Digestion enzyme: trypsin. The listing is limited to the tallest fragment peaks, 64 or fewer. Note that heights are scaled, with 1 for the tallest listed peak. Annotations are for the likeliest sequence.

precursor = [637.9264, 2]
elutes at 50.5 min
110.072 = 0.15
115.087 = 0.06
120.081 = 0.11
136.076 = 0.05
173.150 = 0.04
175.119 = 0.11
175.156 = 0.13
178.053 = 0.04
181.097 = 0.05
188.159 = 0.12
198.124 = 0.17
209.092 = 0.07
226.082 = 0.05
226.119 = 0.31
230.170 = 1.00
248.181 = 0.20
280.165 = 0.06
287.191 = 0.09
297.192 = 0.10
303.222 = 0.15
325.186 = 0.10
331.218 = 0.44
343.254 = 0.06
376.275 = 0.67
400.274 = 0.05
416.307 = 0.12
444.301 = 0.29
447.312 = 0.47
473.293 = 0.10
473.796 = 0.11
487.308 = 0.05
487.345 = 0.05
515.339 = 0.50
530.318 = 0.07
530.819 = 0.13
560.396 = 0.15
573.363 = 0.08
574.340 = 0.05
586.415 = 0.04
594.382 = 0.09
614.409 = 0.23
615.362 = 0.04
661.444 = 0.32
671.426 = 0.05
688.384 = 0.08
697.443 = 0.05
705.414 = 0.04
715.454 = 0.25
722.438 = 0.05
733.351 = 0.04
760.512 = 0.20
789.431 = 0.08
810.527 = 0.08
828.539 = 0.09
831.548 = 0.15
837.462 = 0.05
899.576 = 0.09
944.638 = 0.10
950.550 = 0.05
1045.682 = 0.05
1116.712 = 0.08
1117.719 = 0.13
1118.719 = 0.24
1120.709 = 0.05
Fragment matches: 230.170 = cleaved tag, 303.222 = a1, 331.218 = b1, 376.275 = y1, 416.307 = a2, 444.301 = b2, 447.312 = y2, 487.345 = a3, 515.339 = b3, 560.396 = y3, 586.415 = a4, 614.409 = b4, 661.444 = y4, 697.443 = b5-H2O, 715.454 = b5, 760.512 = y5, 810.527 = b6-H2O, 828.539 = b6, 831.548 = y6, 899.576 = b7, 944.638 = y7
Likeliest peptide: (+229.16)-TLAVTLAK(+229.16)
ID confidence: very strong
Formula: C53[13C]8H109N11[15N]2O15
Precursor mass error: +0.6 ppm
Matched intensity: 59%
Cleavages seen: 7 of 7
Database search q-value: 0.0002
Order not fixed by the main ion series: none